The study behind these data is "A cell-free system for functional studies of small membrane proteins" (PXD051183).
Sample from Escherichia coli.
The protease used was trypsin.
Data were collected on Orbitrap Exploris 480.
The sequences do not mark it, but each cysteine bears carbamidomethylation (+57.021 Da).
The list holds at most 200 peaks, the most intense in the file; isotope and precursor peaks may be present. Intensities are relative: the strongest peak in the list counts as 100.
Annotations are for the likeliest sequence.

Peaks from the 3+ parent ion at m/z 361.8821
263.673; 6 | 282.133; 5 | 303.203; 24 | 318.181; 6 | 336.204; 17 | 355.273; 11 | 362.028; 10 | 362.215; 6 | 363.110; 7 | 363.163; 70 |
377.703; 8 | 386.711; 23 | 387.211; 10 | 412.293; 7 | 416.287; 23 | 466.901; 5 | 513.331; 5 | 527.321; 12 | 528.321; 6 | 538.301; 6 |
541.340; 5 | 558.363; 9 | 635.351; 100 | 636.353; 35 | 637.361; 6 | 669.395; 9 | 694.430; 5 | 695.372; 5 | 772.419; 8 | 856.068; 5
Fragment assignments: 538.301 y4, 635.351 y5, 318.181 y5^2, 772.419 y6, 386.711 y6^2, 377.703 y6-H2O^2, 336.204 VVH internal, 387.211 y6^2 13C, 636.353 y5 13C, 637.361 y5 13C2
Ranking: {"LVVHPYTVR": 0.90}
Formula: C51H82N14O12
Theoretical neutral mass: 1082.6237 Da
Precursor mass error: +0.7 ppm
Explained intensity: 48%
Cleavages seen: 3 of 8
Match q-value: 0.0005
Source protein: Glycerophosphodiester phosphodiesterase, periplasmic (glpQ, P09394)
Taxon: Escherichia coli
Neutral mass: 1082.624 Da
Order not fixed by the main ion series: L1-V3, Y6-R9